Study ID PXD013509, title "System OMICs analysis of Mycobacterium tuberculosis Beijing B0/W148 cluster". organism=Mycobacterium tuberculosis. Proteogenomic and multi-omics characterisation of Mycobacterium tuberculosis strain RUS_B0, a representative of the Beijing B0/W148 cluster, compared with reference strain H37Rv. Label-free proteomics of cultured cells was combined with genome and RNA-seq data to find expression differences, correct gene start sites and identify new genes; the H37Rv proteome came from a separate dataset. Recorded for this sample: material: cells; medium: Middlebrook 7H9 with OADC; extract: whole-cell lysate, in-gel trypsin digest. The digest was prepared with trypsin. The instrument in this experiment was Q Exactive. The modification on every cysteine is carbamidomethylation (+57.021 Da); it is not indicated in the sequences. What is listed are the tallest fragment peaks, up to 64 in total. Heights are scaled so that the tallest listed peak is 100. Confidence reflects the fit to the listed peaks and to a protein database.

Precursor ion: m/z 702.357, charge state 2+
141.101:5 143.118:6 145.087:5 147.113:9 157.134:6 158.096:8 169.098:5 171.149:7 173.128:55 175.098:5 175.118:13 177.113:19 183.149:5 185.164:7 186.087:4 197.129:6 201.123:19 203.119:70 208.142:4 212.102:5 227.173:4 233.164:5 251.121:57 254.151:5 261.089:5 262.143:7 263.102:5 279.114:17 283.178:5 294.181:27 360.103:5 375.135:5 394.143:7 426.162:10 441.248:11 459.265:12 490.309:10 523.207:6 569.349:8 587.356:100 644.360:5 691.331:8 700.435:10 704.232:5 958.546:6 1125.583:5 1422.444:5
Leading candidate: FMFDYIPPVFK (near certain, 99%)
Calculated mass: 1402.6995 Da
Matched intensity: 42%
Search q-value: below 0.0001
Measured neutral mass: 1402.699 Da
Residues the ladder does not order: F1-M2, F3-Y5, P8-V9
Fragment annotation:
mz,ion
147.11,y1+
251.12,a2+
279.11,b2+
294.18,y2+
394.14,int. MFD
441.25,int. PPVF
490.31,y4+
523.21,b4-H2O+
587.36,y5+
700.44,y6+
1125.58,y9+